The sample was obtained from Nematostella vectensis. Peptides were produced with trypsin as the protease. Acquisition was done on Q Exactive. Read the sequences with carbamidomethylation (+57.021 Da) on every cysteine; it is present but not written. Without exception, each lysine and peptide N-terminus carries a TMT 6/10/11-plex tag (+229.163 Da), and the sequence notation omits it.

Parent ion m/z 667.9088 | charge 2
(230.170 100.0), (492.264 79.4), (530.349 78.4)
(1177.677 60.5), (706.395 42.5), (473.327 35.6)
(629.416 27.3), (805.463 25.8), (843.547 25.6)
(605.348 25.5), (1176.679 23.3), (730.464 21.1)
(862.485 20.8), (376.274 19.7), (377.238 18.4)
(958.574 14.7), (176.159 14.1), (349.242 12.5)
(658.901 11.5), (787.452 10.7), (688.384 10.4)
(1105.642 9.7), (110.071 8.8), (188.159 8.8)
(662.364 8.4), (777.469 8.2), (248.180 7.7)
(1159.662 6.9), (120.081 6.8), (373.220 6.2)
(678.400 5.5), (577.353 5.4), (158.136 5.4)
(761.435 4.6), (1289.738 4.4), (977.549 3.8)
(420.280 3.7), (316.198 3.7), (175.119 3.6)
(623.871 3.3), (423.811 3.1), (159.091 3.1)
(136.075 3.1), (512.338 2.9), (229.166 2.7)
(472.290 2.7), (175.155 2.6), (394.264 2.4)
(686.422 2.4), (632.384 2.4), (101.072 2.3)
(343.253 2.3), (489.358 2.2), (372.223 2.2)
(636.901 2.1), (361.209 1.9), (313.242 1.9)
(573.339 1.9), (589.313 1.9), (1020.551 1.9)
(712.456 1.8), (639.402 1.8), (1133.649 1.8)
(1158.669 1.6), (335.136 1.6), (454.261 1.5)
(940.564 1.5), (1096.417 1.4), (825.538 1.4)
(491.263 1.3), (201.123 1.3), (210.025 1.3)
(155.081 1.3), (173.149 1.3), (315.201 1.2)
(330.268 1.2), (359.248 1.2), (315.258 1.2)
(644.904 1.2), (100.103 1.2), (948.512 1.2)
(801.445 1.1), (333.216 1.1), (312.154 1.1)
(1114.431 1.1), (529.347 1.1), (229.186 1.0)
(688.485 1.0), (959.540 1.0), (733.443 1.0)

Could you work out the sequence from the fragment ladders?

With m/z 667.9088 and charge 2+, the precursor has a neutral mass of 1333.803 Da.

y series read C-terminus first; origin at water plus a proton (19.018):
y1 376.274: +357.256 = K(+229.16)
y2 473.327: +97.053 = P
y3 530.349: +57.022 = G
y4 629.416: +99.067 = V
y5 730.464: +101.048 = T
y6 843.547: +113.083 = L/I
y7 958.574: +115.027 = D
Gap from the last y ion to MH+: 376.24 = F with the terminal +229.16

From the N-terminus, the b series, with one proton (1.007) as its origin:
b1 377.238: +376.231 = F with the terminal +229.16
b2 492.264: +115.026 = D
b3 605.348: +113.084 = L/I
b4 706.395: +101.047 = T
b5 805.463: +99.068 = V
b6 862.485: +57.022 = G
b7 959.540: +97.055 = P
The whole peptide (MH+ - H2O) lies 357.26 above the last b ion, matching K(+229.16)

So the match is FDLTVGPK, and its mass works out to 1333.801 Da. Telling L from I takes more than these masses.

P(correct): 0.99
Explained peaks: tag ion at 230.170, b2 at 492.264, y3 at 530.349, b4 at 706.395, y2 at 473.327, y4 at 629.416, b5 at 805.463, y6 at 843.547, b3 at 605.348, y5 at 730.464, b6 at 862.485, y1 at 376.274, b1 at 377.238, y7 at 958.574, a1 at 349.242, parent-H2O 2+ at 658.901, b5-H2O at 787.452, b4-H2O at 688.384, a5 at 777.469, imm. F at 120.081, a4 at 678.400, a3 at 577.353, y3-H2O at 512.338, y5-H2O at 712.456, y7-H2O at 940.564, y6-H2O at 825.538, internal TV at 201.123, internal GP at 155.081, y1-NH3 at 359.248, b7 at 959.540